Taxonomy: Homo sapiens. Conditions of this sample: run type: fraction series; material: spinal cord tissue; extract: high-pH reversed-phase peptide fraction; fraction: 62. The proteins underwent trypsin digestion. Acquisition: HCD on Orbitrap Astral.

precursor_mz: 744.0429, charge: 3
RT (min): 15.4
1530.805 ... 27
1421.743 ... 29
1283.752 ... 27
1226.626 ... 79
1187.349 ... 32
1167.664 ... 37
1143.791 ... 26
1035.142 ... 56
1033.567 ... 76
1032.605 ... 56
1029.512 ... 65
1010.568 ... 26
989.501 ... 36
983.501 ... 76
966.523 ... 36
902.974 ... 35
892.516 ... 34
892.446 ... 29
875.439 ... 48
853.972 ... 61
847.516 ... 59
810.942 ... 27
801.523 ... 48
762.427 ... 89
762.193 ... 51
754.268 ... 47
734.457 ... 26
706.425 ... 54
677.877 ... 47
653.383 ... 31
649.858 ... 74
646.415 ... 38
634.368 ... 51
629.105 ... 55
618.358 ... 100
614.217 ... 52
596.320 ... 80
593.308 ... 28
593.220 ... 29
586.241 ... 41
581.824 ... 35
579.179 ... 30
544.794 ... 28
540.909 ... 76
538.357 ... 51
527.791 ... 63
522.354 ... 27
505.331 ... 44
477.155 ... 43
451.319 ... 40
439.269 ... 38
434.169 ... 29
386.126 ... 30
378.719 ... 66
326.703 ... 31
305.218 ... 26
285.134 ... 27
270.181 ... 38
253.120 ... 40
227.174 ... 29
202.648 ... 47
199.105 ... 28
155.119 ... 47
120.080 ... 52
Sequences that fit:
- (tmtpro)-VTEQLIEAINNGDFEAY (35%)
Observed mass: 2229.107 Da
Fragment assignments: 253.12 y_2, 505.33 b_2, 634.37 b_3, 762.43 b_4, 1283.75 b_9-H2O, 120.08 imm(F)